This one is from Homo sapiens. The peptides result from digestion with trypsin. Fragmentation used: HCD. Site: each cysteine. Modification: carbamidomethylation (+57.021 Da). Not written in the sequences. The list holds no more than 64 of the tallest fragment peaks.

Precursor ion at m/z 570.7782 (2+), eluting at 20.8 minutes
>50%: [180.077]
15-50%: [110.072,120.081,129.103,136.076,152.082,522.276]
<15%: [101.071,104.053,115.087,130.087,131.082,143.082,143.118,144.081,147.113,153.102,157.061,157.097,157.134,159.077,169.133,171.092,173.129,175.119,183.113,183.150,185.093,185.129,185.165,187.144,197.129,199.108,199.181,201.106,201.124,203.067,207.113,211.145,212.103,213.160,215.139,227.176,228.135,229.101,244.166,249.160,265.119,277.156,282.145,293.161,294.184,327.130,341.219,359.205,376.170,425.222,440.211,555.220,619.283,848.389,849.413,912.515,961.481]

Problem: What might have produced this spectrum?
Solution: [Acetyl]-HLPNDPMFK
Certainty: almost certain, 99%

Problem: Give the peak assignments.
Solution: 147.113 y1 +K, 294.184 y2 +F, 425.222 y3 +M, 522.276 y4 +P, 961.481 y8, 180.077 b1 +[Acetyl]-H, 293.161 b2 +L, 619.283 b5 +PND, 129.103 y1-H2O, 130.087 y1-NH3, 277.156 y2-NH3, 152.082 a1, 183.150 internal LP-CO, 201.106 internal PM-CO, 211.145 internal LP, 212.103 internal PN, 229.101 internal PM, 327.130 internal PND, 376.170 internal PMF, 440.211 internal LPND, 555.220 internal PNDPM, 104.053 immonium M, 110.072 immonium H, 120.081 immonium F

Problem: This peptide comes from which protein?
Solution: Citrate synthase, mitochondrial (CS, O75390), residues 367 to 375.